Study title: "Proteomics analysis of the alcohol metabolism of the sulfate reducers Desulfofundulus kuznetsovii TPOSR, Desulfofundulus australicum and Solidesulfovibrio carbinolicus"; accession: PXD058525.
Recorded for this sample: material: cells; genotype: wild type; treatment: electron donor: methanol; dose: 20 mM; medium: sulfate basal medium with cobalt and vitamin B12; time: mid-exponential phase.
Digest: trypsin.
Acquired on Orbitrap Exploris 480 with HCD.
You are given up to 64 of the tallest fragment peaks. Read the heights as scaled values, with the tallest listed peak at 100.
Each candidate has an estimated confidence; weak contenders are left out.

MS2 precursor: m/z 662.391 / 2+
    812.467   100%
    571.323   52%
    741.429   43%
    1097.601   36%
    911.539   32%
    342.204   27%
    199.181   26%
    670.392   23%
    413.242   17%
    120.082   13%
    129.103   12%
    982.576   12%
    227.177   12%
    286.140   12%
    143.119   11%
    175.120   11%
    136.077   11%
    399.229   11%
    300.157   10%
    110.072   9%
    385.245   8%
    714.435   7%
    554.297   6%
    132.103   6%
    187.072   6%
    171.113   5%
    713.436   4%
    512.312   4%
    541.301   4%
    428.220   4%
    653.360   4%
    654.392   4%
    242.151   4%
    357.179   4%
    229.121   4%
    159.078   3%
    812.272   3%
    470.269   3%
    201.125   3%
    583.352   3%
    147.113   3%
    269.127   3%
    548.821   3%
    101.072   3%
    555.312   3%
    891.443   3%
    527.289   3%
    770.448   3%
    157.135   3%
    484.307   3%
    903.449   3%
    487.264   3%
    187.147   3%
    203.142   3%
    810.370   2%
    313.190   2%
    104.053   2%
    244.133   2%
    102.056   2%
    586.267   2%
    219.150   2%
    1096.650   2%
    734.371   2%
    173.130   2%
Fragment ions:
| m/z | ion |
|---|---|
| 175.120 | y1 +R |
| 571.323 | y5 |
| 670.392 | y6 +V |
| 741.429 | y7 +A |
| 812.467 | y8 +A |
| 911.539 | y9 +V |
| 982.576 | y10 +A |
| 1097.601 | y11 +D |
| 227.177 | b2 +LL |
| 342.204 | b3 +D |
| 413.242 | b4 +A |
| 512.312 | b5 +V |
| 583.352 | b6 +A |
| 654.392 | b7 +A |
| 554.297 | y5-NH3 |
| 653.360 | y6-NH3 |
| 199.181 | a2 |
| 385.245 | a4 |
| 143.119 | internal AV-CO |
| 159.078 | internal DA-CO |
| 171.113 | internal AV |
| 187.072 | internal DA |
| 201.125 | internal LD-CO |
| 229.121 | internal LD |
| 242.151 | internal AVA |
| 286.140 | internal DAV |
| 300.157 | internal LDA |
| 313.190 | internal AVAA |
| 357.179 | internal DAVA |
| 399.229 | internal LDAV |
| 102.056 | immonium E |
Peptide call: LLDAVAAVPGIER
Est. probability: 0.99
Also possible: none
Modifications: none
Calculated mass: 1322.7558 Da
Intensity explained: 79%
Cleavages seen: 8 of 12
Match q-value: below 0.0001
Observed mass: 1322.767 Da
Order taken from the database: P9-E12